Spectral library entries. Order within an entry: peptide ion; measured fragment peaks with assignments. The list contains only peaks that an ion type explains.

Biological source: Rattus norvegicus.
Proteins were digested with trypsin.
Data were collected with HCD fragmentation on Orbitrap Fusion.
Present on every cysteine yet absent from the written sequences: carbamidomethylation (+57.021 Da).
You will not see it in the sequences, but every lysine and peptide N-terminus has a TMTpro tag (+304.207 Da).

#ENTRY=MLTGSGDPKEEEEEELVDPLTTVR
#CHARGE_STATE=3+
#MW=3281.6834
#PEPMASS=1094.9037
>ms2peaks
158.092|1 [y1-NH3] 175.119|10 [y1] 183.149|1 [PL-CO internal] 211.144|2 [PL internal] 257.161|1 [y2-NH3] 274.188|2 [y2] 305.215|6 [cleaved tag] 312.192|2 [PLT internal]
375.235|3 [y3] 408.260|5 [a1] 413.240|1 [PLTT internal] 436.255|17 [b1] 459.256|1 [y4-NH3] 476.283|2 [y4] 521.344|1 [a2] 530.363|1 [PK internal]
549.339|8 [b2] 650.387|5 [b3] 659.405|1 [PKE internal] 668.409|2 [y6-H2O] 669.393|3 [y6-NH3] 686.420|100 [y6] 707.409|2 [b4] 748.425|2 [b9^2+]
788.447|1 [PKEE internal] 794.440|2 [b5] 801.447|5 [y7] 812.947|2 [b10^2+] 851.463|1 [b6] 877.468|2 [b11^2+] 900.515|2 [y8] 917.491|1 [PKEEE internal]
941.990|2 [b12^2+] 948.478|1 [b7-H2O] 966.489|26 [b7] 1013.598|3 [y9] 1071.033|2 [b14^2+] 1089.232|2 [prec-NH3^3+] 1135.553|3 [b15^2+] 1142.642|2 [y10]
1150.605|2 [y17-NH3^2+] 1159.108|11 [y17^2+] 1192.095|2 [b16^2+] 1241.627|1 [b17^2+] 1271.684|2 [y11] 1299.143|4 [b18^2+] 1400.727|2 [y12]
//
Estimated probability: 0.99

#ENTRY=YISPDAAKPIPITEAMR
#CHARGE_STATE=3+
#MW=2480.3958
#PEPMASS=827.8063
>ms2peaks
158.093|8 [y1-NH3] 175.119|34 [y1] 305.214|57 [cleaved tag] 377.197|24 [y3] 440.283|12 [a1] 468.278|54 [b1] 512.273|12 [PITEA internal] 581.362|34 [b2]
668.394|35 [b3] 727.930|39 [b8^2+] 730.434|19 [y10^2+] 801.472|41 [y12^2+] 817.424|51 [y7] 832.997|23 [b10^2+] 880.473|26 [b5] 907.512|19 [y14^2+]
951.026|9 [y15^2+] 1022.547|9 [b7] 1027.560|100 [y9]
//
Estimated probability: 0.99

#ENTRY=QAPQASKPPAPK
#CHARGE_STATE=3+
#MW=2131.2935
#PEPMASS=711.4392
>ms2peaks
305.215|71 [cleaved tag] 405.279|7 [a1] 433.273|56 [b1] 451.320|26 [y1] 476.315|8 [a2] 504.310|51 [b2] 548.373|100 [y2] 619.410|17 [y3]
660.400|56 [b7^2+] 716.463|18 [y4] 729.422|10 [b4] 792.972|8 [b10^2+] 800.458|15 [b5] 813.516|87 [y5] 815.003|8 [y10^2+] 816.491|8 [PQASK internal]
887.489|16 [b6]
//
Estimated probability: 0.99

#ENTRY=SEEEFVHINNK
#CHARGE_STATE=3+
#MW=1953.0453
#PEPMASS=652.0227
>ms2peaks
120.081|41 [imm. F] 209.140|4 [VH-CO internal] 223.155|24 [HI-CO internal] 237.135|7 [VH internal] 251.150|17 [HI internal] 305.215|23 [cleaved tag] 365.193|4 [HIN internal] 384.203|3 [FVH internal]
392.247|14 [b1] 451.320|36 [y1] 456.765|5 [y5-NH3^2+] 465.278|22 [y5^2+] 521.289|15 [b2] 548.336|5 [y2-NH3] 565.363|29 [y2] 581.789|31 [b7^2+]
638.331|4 [b8^2+] 646.349|4 [prec-NH3^3+] 650.332|24 [b3] 662.379|12 [y3-NH3] 679.406|78 [y3] 695.352|4 [b9^2+] 751.380|8 [a4] 775.464|4 [y4-NH3]
779.375|95 [b4] 792.490|36 [y4] 898.450|21 [a5] 912.524|4 [y5-NH3] 926.443|100 [b5] 929.549|15 [y5] 997.516|10 [a6] 1025.511|81 [b6]
1162.570|5 [b7]
//
Estimated probability: 0.99

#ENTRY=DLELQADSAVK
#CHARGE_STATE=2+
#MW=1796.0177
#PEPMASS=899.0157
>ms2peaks
242.150|3 [LQ internal] 243.134|4 [LE internal] 305.215|27 [cleaved tag] 420.242|90 [b1] 451.320|100 [y1] 505.331|7 [a2] 533.326|29 [b2] 550.389|37 [y2]
621.426|17 [y3] 634.373|11 [a3] 662.368|85 [b3] 708.458|37 [y4] 747.458|8 [a4] 775.452|33 [b4] 823.485|17 [y5] 875.516|6 [a5]
894.522|17 [y6] 903.511|29 [b5] 904.514|33 [b5 isotope] 974.547|11 [b6] 975.551|13 [b6 isotope] 1005.558|6 [y7-NH3] 1022.580|8 [y7] 1089.575|20 [b7]
1135.665|6 [y8] 1176.607|8 [b8] 1229.636|5 [b9-H2O] 1247.644|9 [b9] 1346.713|5 [b10]
//
Estimated probability: 0.99